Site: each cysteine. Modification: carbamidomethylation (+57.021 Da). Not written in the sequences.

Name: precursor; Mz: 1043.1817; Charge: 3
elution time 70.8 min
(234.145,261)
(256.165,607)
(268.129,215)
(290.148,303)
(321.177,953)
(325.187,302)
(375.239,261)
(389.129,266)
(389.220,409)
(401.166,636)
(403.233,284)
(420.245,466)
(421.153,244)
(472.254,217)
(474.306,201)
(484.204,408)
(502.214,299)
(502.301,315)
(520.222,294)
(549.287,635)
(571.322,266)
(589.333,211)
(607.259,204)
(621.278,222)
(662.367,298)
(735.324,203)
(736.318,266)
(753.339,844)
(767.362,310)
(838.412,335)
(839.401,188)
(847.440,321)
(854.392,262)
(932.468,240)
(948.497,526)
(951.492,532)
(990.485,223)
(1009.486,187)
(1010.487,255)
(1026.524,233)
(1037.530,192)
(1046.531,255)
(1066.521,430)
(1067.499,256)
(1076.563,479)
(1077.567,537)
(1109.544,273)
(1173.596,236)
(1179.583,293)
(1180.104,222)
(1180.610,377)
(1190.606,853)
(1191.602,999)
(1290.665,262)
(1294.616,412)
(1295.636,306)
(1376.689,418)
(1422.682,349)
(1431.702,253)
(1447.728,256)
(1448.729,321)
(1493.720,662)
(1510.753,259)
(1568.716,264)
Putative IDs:
  IAAFVSPCYVTGDDALASVNGATNAIEVSSK (firm, 99%)
Mods: only the fixed ones
Mass error: +1.7 ppm
Peak annotations:
234.145 y2
256.165 b3
290.148 internal AAF
321.177 y3
375.239 a4
389.129 internal TGDD
389.220 internal AAFV
403.233 b4
420.245 y4
421.153 internal PCY
474.306 a5
502.301 b5
520.222 internal PCYV
549.287 y5
571.322 b6-H2O
589.333 b6
662.367 y6
847.440 y8
948.497 y9
1009.486 b9
1010.487 y21++
1076.563 y11
1077.567 y11 isotope
1190.606 y12
1191.602 y12 isotope
1376.689 y14
1447.728 y15
1448.729 y15 isotope

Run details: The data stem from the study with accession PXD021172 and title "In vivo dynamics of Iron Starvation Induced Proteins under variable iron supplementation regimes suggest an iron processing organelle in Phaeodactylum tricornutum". Organism: Phaeodactylum tricornutum. Sample conditions: material: cells. Protein cleavage by trypsin. Spectra were acquired on Q Exactive Plus.